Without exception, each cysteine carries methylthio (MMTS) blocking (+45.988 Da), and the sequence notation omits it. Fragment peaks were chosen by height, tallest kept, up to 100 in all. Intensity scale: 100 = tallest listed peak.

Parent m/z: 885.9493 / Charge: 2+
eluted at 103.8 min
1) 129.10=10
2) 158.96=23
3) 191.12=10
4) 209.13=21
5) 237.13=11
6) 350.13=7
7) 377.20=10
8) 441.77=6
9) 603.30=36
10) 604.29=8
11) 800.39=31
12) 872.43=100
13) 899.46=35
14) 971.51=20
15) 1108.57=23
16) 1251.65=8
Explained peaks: y3 +TEK at 377.20 | y5 +PE at 603.30 | y8 +PAT at 872.43 | y9 +V at 971.51 | y10 +H at 1108.57 | b3 +SDF at 350.13 | b7 at 800.39 | b8 +V at 899.46 | y1-H2O at 129.10 | int(HV) at 237.13
Candidate sequences:
1. SDFVTLHVPATPETEK, probable
Modifications: none
Molecular formula: C79H123N19O27
Error: +0.3 ppm
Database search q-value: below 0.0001
Stretches of unproven order: S1-F3, V4-L6, P9-T11, P12-E13, T14-K16

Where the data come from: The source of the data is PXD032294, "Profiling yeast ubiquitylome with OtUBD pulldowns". The sample under study is from Saccharomyces cerevisiae. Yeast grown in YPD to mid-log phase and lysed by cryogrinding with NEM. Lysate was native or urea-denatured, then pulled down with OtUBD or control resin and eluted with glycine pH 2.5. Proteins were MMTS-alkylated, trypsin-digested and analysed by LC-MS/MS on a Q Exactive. Sample details: material: whole cell lysate, affinity pulldown eluate; medium: YPD; time: mid-exponential phase. Proteolysis: trypsin. The instrument in this experiment was Q Exactive.